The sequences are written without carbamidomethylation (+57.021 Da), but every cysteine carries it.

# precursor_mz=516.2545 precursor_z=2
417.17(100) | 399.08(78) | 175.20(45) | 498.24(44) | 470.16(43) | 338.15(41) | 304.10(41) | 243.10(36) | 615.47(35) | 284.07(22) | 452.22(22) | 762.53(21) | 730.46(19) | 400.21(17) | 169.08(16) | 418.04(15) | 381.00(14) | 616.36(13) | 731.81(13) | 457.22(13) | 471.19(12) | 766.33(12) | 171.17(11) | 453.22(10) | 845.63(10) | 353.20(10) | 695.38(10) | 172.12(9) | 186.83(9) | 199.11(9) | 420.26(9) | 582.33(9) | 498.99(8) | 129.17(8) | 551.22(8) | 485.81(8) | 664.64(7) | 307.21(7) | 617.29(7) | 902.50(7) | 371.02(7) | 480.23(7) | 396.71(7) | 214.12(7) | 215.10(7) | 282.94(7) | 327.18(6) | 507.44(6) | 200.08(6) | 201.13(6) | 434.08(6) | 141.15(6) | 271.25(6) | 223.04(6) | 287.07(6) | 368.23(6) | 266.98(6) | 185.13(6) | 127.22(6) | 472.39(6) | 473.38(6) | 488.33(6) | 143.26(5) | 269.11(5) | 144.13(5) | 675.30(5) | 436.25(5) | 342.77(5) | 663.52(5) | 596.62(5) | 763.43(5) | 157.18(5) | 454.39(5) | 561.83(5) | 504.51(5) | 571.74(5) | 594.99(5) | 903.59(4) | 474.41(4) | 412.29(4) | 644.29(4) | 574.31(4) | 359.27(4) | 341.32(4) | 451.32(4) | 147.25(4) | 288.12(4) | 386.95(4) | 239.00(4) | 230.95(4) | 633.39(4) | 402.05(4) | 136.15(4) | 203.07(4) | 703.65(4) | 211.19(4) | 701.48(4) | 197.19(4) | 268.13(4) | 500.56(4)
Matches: {"EGDDVVIER": 0.99}
PTMs: none; Chemical formula: C42H70N12O18; Calculated mass: 1030.4931 Da; Cleavages seen: 6 of 8; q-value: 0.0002; Protein match: Heme biosynthesis protein HemY (BK022_17615, A0A1S1NY36); Protein positions: 50-58; Organism: Methylorubrum extorquens; Observed mass: 1030.494 Da
Marked peaks: 157.18 is y1-H2O; 169.08 is b2-H2O; 175.20 is y1; 284.07 is b3-H2O; 304.10 is y2; 399.08 is b4-H2O; 400.21 is b4-H2O iso1; 417.17 is b4 or y3; 498.24 is b5-H2O; 615.47 is y5; 616.36 is y5 iso1; 730.46 is y6; 845.63 is y7; 902.50 is y8; 903.59 is y8 iso1

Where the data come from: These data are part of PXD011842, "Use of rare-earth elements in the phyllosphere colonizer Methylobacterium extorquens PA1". The sample is from Methylorubrum extorquens PA1. Recorded for this sample: strain: PA1; material: bacterial cells. Digest: trypsin. Run on Orbitrap Fusion, fragmented with HCD. Fragment m/z values are accurate only to about 0.5.